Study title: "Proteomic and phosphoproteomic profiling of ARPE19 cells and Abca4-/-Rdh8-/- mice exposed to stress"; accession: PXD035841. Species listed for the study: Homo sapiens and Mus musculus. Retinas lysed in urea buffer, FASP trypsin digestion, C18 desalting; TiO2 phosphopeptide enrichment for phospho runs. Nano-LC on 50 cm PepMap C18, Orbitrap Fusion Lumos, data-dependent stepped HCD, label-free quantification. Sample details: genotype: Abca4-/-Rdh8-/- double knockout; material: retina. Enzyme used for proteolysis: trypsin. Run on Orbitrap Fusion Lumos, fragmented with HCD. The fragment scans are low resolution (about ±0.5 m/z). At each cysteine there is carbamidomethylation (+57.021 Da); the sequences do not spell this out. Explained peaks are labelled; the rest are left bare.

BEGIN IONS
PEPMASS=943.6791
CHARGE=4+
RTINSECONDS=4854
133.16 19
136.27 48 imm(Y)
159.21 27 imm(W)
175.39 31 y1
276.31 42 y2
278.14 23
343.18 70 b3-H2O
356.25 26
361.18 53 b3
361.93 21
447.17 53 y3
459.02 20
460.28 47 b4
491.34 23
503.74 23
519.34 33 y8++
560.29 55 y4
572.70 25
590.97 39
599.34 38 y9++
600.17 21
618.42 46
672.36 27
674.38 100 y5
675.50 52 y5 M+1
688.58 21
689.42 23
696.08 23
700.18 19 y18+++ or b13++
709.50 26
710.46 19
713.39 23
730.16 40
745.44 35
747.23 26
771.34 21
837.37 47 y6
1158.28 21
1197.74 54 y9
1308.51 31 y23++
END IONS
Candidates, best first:
#1 SSWVMTCAYAPSGNYVACGGLDNICSIYNLK[Carbamyl]TR	low, 40%
#2 something else	low, 60%
Measured neutral mass: 3770.687 Da